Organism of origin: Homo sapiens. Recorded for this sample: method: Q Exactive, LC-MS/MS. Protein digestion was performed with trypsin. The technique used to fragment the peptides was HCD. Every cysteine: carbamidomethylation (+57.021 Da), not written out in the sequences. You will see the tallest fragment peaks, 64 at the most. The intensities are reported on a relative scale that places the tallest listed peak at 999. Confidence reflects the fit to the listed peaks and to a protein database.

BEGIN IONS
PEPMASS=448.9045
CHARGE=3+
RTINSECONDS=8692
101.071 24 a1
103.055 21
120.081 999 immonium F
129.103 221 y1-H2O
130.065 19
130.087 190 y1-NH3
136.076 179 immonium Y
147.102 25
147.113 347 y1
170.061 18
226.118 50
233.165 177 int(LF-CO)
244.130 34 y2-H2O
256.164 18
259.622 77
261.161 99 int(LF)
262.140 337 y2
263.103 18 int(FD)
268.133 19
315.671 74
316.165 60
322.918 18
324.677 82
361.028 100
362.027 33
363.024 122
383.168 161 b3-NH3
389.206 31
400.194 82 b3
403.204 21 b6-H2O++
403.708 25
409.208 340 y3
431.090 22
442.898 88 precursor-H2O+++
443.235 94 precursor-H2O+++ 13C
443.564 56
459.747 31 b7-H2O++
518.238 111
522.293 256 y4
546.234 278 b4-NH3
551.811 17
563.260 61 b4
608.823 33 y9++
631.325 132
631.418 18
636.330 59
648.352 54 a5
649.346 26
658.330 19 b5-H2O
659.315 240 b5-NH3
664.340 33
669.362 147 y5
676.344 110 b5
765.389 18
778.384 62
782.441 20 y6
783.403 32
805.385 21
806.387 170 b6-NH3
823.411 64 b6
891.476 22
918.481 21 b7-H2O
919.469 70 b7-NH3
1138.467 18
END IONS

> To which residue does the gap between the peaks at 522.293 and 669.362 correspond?
The gap comes to 147.069. The residue that fits is phenylalanine (F), residue mass 147.068.

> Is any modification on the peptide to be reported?
No.

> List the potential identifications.
1. QDRYLFLFDK: 99%

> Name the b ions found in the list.
b3, b4, b5 and b6.